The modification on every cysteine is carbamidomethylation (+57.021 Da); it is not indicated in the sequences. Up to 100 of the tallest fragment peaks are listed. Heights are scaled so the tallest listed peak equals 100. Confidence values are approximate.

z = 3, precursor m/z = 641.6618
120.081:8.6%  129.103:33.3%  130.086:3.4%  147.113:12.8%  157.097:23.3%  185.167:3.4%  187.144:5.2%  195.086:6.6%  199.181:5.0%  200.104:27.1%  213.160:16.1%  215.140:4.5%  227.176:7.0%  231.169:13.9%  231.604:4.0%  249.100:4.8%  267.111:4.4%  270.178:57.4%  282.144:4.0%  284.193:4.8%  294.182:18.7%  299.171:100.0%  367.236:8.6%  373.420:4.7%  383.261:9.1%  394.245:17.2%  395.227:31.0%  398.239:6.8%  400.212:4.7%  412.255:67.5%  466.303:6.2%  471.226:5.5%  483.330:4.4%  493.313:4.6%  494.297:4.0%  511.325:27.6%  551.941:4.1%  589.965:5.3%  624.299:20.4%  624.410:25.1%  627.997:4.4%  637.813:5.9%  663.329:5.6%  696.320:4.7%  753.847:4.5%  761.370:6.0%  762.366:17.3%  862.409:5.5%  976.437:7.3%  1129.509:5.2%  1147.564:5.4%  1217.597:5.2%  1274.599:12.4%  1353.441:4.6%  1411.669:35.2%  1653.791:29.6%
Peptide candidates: {"[Carbamyl]-ILLEHGAGINTHSNEFK": 0.85}
Chemical formula: C84H131N25O27; Calculated mass: 1921.9646 Da; Matched intensity: 52%; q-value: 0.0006; Neutral mass: 1921.964 Da
Peak labels: 120.08 (immonium F), 129.10 (a1), 130.09 (y1-NH3), 147.11 (y1), 157.10 (b1), 270.18 (b2), 294.18 (y2), 299.17 (internal GAGI), 383.26 (b3), 494.30 (b4-H2O), 551.94 (y15³⁺), 624.30 (y5), 637.81 (y12²⁺), 761.37 (y6), 862.41 (y7), 976.44 (y8), 1129.51 (y10-NH3), 1217.60 (y11), 1274.60 (y12), 1411.67 (y13), 1653.79 (y15)

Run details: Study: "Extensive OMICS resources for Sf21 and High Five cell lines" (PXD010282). The study's record names Spodoptera frugiperda and Trichoplusia ni. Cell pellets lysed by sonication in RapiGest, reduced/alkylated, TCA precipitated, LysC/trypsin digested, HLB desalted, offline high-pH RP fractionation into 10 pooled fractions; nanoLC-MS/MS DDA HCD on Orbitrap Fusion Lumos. The sample: strain: High Five; material: cells; extract: tryptic peptides, high pH reversed-phase prefractionated; method: MaxQuant Andromeda peak list, HCD FTMS. The peptides come from proteins digested with trypsin. Fragments with a clear isotope pattern were recalculated as singly charged ions.